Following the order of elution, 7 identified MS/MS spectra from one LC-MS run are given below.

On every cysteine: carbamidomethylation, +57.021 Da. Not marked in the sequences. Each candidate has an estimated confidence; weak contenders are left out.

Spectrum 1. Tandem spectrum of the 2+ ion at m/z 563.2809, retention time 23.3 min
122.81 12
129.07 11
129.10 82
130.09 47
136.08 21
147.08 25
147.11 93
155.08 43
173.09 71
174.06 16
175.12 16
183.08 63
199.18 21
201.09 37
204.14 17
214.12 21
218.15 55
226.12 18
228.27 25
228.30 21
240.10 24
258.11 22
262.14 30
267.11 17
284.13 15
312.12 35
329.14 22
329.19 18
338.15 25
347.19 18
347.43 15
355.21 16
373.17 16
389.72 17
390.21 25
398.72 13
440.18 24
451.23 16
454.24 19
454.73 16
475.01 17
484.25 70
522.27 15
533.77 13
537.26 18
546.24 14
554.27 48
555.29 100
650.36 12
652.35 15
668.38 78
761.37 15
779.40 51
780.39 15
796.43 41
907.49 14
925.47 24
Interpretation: EAEQLAHEAK, probability 99%
Mods: none
Calculated monoisotopic mass: 1124.5462 Da
Precursor error: +0.9 ppm
Taxon: Bombyx mori
Marked peaks:
122.81 12 unknown
129.07 11 unknown
129.10 82 y1-H2O+
130.09 47 y1-NH3+
136.08 21 unknown
147.08 25 unknown
147.11 93 y1+
155.08 43 unknown
173.09 71 a2+
174.06 16 unknown
175.12 16 unknown
183.08 63 b2-H2O+
199.18 21 unknown
201.09 37 b2+
204.14 17 unknown
214.12 21 unknown
218.15 55 y2+
226.12 18 unknown
228.27 25 unknown
228.30 21 unknown
240.10 24 internal EQ-H2O
258.11 22 internal EQ
262.14 30 unknown
267.11 17 internal HE
284.13 15 unknown
312.12 35 b3-H2O+
329.14 22 unknown
329.19 18 y3-H2O+
338.15 25 internal AHE
347.19 18 y3+
347.43 15 unknown
355.21 16 unknown
373.17 16 unknown
389.72 17 y7-H2O++
390.21 25 y7-NH3++
398.72 13 y7++
440.18 24 b4-H2O+
451.23 16 internal LAHE
454.24 19 y8-H2O++
454.73 16 y8-NH3++
475.01 17 unknown
484.25 70 y4+
522.27 15 unknown
533.77 13 unknown
537.26 18 unknown
546.24 14 unknown
554.27 48 precursor-H2O++
555.29 100 y5+
650.36 12 y6-H2O+
652.35 15 unknown
668.38 78 y6+
761.37 15 b7-H2O+
779.40 51 y7-NH3+
780.39 15 unknown
796.43 41 y7+
907.49 14 unknown
925.47 24 y8+

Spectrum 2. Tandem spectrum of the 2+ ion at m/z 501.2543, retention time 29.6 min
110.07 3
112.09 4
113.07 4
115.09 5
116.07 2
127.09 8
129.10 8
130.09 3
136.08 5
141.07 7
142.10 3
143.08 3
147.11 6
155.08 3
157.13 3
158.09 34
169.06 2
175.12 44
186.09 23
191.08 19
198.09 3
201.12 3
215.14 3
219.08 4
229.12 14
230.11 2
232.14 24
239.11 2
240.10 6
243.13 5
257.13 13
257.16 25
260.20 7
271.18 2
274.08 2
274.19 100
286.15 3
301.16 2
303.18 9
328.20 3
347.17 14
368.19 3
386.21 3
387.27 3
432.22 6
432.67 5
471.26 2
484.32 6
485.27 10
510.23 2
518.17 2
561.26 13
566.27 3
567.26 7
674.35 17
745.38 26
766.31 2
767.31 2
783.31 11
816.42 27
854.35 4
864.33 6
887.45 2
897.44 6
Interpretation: NAAALEEQR, probability 99%
Mods: none
Calculated monoisotopic mass: 1000.4938 Da
Precursor error: +0.3 ppm
Marked peaks:
110.07 3 unknown
112.09 4 immonium R-NH3
113.07 4 unknown
115.09 5 unknown
116.07 2 unknown
127.09 8 unknown
129.10 8 unknown
130.09 3 unknown
136.08 5 unknown
141.07 7 unknown
142.10 3 unknown
143.08 3 unknown
147.11 6 unknown
155.08 3 unknown
157.13 3 unknown
158.09 34 a2+
169.06 2 b2-NH3+
175.12 44 y1+
186.09 23 b2+
191.08 19 unknown
198.09 3 unknown
201.12 3 unknown
215.14 3 unknown
219.08 4 unknown
229.12 14 unknown
230.11 2 unknown
232.14 24 unknown
239.11 2 b3-H2O+
240.10 6 b3-NH3+
243.13 5 unknown
257.13 13 b3+
257.16 25 unknown
260.20 7 unknown
271.18 2 unknown
274.08 2 unknown
274.19 100 unknown
286.15 3 y2-NH3+
301.16 2 unknown
303.18 9 y2+
328.20 3 unknown
347.17 14 unknown
368.19 3 unknown
386.21 3 unknown
387.27 3 unknown
432.22 6 y3+
432.67 5 unknown
471.26 2 unknown
484.32 6 unknown
485.27 10 unknown
510.23 2 unknown
518.17 2 unknown
561.26 13 y4+
566.27 3 unknown
567.26 7 unknown
674.35 17 y5+
745.38 26 y6+
766.31 2 unknown
767.31 2 unknown
783.31 11 unknown
816.42 27 y7+
854.35 4 unknown
864.33 6 unknown
887.45 2 y8+
897.44 6 unknown

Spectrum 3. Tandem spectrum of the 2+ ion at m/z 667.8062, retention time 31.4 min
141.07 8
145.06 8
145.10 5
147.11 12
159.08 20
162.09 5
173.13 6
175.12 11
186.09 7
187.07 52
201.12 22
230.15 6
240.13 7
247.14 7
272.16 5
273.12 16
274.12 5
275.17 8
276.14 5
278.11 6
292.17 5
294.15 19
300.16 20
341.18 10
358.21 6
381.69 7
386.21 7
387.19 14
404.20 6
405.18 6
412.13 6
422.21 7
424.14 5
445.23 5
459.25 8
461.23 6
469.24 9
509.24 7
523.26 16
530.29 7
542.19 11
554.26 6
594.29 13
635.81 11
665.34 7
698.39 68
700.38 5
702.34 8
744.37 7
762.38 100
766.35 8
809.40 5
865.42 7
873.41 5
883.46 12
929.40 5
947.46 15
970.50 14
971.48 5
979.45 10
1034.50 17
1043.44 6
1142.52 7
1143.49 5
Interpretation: KYNYGAETNM[Oxidation]K, probability 90%
Mods: oxidation on M10
Calculated monoisotopic mass: 1333.5973 Da
Precursor error: +0.4 ppm
Taxon: Bombyx mori
Marked peaks:
141.07 8 unknown
145.06 8 unknown
145.10 5 unknown
147.11 12 y1+
159.08 20 unknown
162.09 5 unknown
173.13 6 unknown
175.12 11 unknown
186.09 7 unknown
187.07 52 unknown
201.12 22 unknown
230.15 6 y2-CH4SO+
240.13 7 unknown
247.14 7 unknown
272.16 5 unknown
273.12 16 unknown
274.12 5 unknown
275.17 8 unknown
276.14 5 y2-H2O+
278.11 6 unknown
292.17 5 b2+
294.15 19 y2+
300.16 20 unknown
341.18 10 unknown
358.21 6 unknown
381.69 7 unknown
386.21 7 unknown
387.19 14 unknown
404.20 6 unknown
405.18 6 b7-NH3++
412.13 6 unknown
422.21 7 unknown
424.14 5 unknown
445.23 5 unknown
459.25 8 unknown
461.23 6 unknown
469.24 9 unknown
509.24 7 y4+
523.26 16 unknown
530.29 7 unknown
542.19 11 unknown
554.26 6 unknown
594.29 13 unknown
635.81 11 unknown
665.34 7 unknown
698.39 68 unknown
700.38 5 unknown
702.34 8 y7-CH4SO+
744.37 7 unknown
762.38 100 unknown
766.35 8 y7+
809.40 5 unknown
865.42 7 unknown
873.41 5 unknown
883.46 12 unknown
929.40 5 y8+
947.46 15 unknown
970.50 14 unknown
971.48 5 unknown
979.45 10 y9-CH4SO+
1034.50 17 unknown
1043.44 6 y9+
1142.52 7 unknown
1143.49 5 unknown
Likely interfering peptide: GEISGQPAATQM[Oxidation]K (2+), giving b2+ (187.07), b3+ (300.16), b4+ (387.19), y3+ (422.21), y4+ (523.26), y5+ (594.29), y7+ (762.38), y9+ (947.46), y10+ (1034.50)

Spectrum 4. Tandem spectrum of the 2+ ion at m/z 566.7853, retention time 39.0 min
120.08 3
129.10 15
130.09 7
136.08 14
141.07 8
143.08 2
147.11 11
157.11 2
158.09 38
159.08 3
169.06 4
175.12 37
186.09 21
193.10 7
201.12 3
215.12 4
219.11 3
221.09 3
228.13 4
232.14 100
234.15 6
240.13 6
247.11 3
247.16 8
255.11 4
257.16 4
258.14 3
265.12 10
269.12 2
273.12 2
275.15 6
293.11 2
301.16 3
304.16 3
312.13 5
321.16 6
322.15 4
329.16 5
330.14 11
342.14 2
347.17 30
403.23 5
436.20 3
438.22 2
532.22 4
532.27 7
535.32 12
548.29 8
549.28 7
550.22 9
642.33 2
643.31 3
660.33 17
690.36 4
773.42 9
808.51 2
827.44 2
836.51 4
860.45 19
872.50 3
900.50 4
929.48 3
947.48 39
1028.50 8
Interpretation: NASSLQEVER, probability 99%
Mods: none
Calculated monoisotopic mass: 1131.5520 Da
Precursor error: +3.6 ppm
Taxon: Bombyx mori
Marked peaks:
120.08 3 unknown
129.10 15 unknown
130.09 7 unknown
136.08 14 unknown
141.07 8 unknown
143.08 2 unknown
147.11 11 unknown
157.11 2 y1-H2O+
158.09 38 a2+
159.08 3 unknown
169.06 4 b2-NH3+
175.12 37 y1+
186.09 21 b2+
193.10 7 unknown
201.12 3 unknown
215.12 4 unknown
219.11 3 unknown
221.09 3 unknown
228.13 4 unknown
232.14 100 unknown
234.15 6 unknown
240.13 6 unknown
247.11 3 unknown
247.16 8 unknown
255.11 4 b3-H2O+
257.16 4 unknown
258.14 3 unknown
265.12 10 unknown
269.12 2 unknown
273.12 2 b3+
275.15 6 unknown
293.11 2 unknown
301.16 3 unknown
304.16 3 y2+
312.13 5 unknown
321.16 6 unknown
322.15 4 y5-NH3++
329.16 5 unknown
330.14 11 unknown
342.14 2 b4-H2O+
347.17 30 unknown
403.23 5 y3+
436.20 3 unknown
438.22 2 unknown
532.22 4 unknown
532.27 7 y4+
535.32 12 unknown
548.29 8 unknown
549.28 7 unknown
550.22 9 unknown
642.33 2 y5-H2O+
643.31 3 y5-NH3+
660.33 17 y5+
690.36 4 unknown
773.42 9 y6+
808.51 2 unknown
827.44 2 unknown
836.51 4 unknown
860.45 19 y7+
872.50 3 unknown
900.50 4 unknown
929.48 3 y8-H2O+
947.48 39 y8+
1028.50 8 unknown

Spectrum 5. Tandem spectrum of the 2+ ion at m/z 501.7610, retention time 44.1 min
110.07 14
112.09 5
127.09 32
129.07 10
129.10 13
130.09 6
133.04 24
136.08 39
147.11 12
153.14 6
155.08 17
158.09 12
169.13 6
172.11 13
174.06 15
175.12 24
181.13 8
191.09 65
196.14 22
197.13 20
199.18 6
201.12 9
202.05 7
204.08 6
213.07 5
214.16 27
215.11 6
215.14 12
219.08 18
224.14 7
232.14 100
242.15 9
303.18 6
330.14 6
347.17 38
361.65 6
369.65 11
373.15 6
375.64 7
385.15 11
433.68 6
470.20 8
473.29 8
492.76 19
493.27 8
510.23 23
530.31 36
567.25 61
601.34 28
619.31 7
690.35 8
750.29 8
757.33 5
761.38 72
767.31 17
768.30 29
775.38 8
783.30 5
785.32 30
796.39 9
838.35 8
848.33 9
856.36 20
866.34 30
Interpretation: QICAGGLAGR, probability 99%
Mods: only the fixed ones
Calculated monoisotopic mass: 1001.5076 Da
Precursor error: -0.2 ppm
Marked peaks:
110.07 14 unknown
112.09 5 immonium R-NH3
127.09 32 unknown
129.07 10 unknown
129.10 13 unknown
130.09 6 unknown
133.04 24 immonium C(cam)
136.08 39 unknown
147.11 12 unknown
153.14 6 unknown
155.08 17 unknown
158.09 12 y1-NH3+
169.13 6 unknown
172.11 13 unknown
174.06 15 unknown
175.12 24 y1+
181.13 8 unknown
191.09 65 unknown
196.14 22 unknown
197.13 20 unknown
199.18 6 unknown
201.12 9 unknown
202.05 7 unknown
204.08 6 unknown
213.07 5 unknown
214.16 27 a2+
215.11 6 y2-NH3+
215.14 12 unknown
219.08 18 unknown
224.14 7 b2-H2O+
232.14 100 y2+
242.15 9 b2+
303.18 6 y3+
330.14 6 unknown
347.17 38 unknown
361.65 6 unknown
369.65 11 unknown
373.15 6 unknown
375.64 7 unknown
385.15 11 b3-NH3+
433.68 6 unknown
470.20 8 unknown
473.29 8 y5+
492.76 19 precursor-H2O++
493.27 8 unknown
510.23 23 unknown
530.31 36 y6+
567.25 61 unknown
601.34 28 y7+
619.31 7 unknown
690.35 8 unknown
750.29 8 unknown
757.33 5 unknown
761.38 72 y8+
767.31 17 unknown
768.30 29 unknown
775.38 8 unknown
783.30 5 unknown
785.32 30 unknown
796.39 9 unknown
838.35 8 unknown
848.33 9 unknown
856.36 20 unknown
866.34 30 unknown

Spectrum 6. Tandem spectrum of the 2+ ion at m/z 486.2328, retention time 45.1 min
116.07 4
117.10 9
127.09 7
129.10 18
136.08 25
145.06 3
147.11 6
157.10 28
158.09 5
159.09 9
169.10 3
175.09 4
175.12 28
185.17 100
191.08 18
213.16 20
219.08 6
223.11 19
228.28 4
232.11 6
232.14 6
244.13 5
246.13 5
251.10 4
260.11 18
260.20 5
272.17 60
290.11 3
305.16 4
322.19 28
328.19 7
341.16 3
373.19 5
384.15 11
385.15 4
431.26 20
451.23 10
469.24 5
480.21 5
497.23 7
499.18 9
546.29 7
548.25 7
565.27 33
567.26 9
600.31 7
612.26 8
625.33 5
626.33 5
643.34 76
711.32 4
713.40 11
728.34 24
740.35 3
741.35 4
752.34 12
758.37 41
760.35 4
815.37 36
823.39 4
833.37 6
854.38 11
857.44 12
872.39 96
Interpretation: VGSYNEFR, probability 99%
Mods: none
Calculated monoisotopic mass: 970.4508 Da
Precursor error: +0.2 ppm
Taxon: Bombyx mori
Marked peaks:
116.07 4 unknown
117.10 9 unknown
127.09 7 unknown
129.10 18 a2+
136.08 25 immonium Y
145.06 3 unknown
147.11 6 unknown
157.10 28 b2+
158.09 5 y1-NH3+
159.09 9 unknown
169.10 3 unknown
175.09 4 unknown
175.12 28 y1+
185.17 100 unknown
191.08 18 unknown
213.16 20 unknown
219.08 6 unknown
223.11 19 unknown
228.28 4 unknown
232.11 6 unknown
232.14 6 unknown
244.13 5 b3+
246.13 5 unknown
251.10 4 unknown
260.11 18 unknown
260.20 5 unknown
272.17 60 unknown
290.11 3 unknown
305.16 4 y2-NH3+
322.19 28 y2+
328.19 7 unknown
341.16 3 unknown
373.19 5 unknown
384.15 11 unknown
385.15 4 unknown
431.26 20 unknown
451.23 10 y3+
469.24 5 unknown
480.21 5 unknown
497.23 7 unknown
499.18 9 unknown
546.29 7 unknown
548.25 7 y4-NH3+
565.27 33 y4+
567.26 9 unknown
600.31 7 unknown
612.26 8 unknown
625.33 5 unknown
626.33 5 unknown
643.34 76 unknown
711.32 4 unknown
713.40 11 unknown
728.34 24 y5+
740.35 3 unknown
741.35 4 unknown
752.34 12 unknown
758.37 41 unknown
760.35 4 unknown
815.37 36 y6+
823.39 4 unknown
833.37 6 unknown
854.38 11 y7-H2O+
857.44 12 unknown
872.39 96 y7+

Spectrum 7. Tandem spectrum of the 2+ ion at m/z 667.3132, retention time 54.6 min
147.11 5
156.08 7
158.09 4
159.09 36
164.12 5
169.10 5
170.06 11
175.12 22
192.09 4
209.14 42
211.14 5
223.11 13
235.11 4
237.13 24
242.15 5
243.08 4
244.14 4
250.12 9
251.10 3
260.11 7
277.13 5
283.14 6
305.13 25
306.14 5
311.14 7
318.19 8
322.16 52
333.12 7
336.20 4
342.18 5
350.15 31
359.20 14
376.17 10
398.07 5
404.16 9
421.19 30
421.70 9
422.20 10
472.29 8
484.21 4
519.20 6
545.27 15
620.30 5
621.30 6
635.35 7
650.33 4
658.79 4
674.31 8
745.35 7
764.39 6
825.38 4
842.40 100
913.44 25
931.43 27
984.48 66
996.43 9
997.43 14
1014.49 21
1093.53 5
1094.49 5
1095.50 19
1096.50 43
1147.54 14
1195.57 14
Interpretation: WYAAPAEGEPSR, probability 99%
Mods: none
Calculated monoisotopic mass: 1332.6099 Da
Precursor error: +1.5 ppm
Marked peaks:
147.11 5 unknown
156.08 7 unknown
158.09 4 y1-NH3+
159.09 36 immonium W
164.12 5 unknown
169.10 5 internal AP
170.06 11 unknown
175.12 22 y1+
192.09 4 unknown
209.14 42 unknown
211.14 5 unknown
223.11 13 unknown
235.11 4 internal YA
237.13 24 unknown
242.15 5 unknown
243.08 4 unknown
244.14 4 y2-H2O+
250.12 9 unknown
251.10 3 unknown
260.11 7 unknown
277.13 5 unknown
283.14 6 unknown
305.13 25 unknown
306.14 5 unknown
311.14 7 unknown
318.19 8 unknown
322.16 52 a2+
333.12 7 unknown
336.20 4 unknown
342.18 5 y3-NH3+
350.15 31 b2+
359.20 14 y3+
376.17 10 unknown
398.07 5 unknown
404.16 9 unknown
421.19 30 b3+
421.70 9 y8++
422.20 10 unknown
472.29 8 unknown
484.21 4 internal PAEGE
519.20 6 unknown
545.27 15 y5+
620.30 5 unknown
621.30 6 unknown
635.35 7 unknown
650.33 4 unknown
658.79 4 unknown
674.31 8 y6+
745.35 7 y7+
764.39 6 unknown
825.38 4 y8-NH3+
842.40 100 y8+
913.44 25 y9+
931.43 27 unknown
984.48 66 y10+
996.43 9 unknown
997.43 14 unknown
1014.49 21 unknown
1093.53 5 unknown
1094.49 5 unknown
1095.50 19 unknown
1096.50 43 unknown
1147.54 14 y11+
1195.57 14 unknown

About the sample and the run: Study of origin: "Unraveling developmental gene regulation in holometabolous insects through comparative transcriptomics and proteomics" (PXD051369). organism=Bombyx mori. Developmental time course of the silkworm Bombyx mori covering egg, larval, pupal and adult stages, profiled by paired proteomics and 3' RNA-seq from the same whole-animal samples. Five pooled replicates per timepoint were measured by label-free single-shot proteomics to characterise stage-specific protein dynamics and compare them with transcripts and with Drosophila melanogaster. Conditions of this sample: material: whole animal; time: egg, freshly laid (white); stage: egg. Proteins were proteolysed with trypsin. Spectra were recorded on Orbitrap Exploris 480 using HCD fragmentation.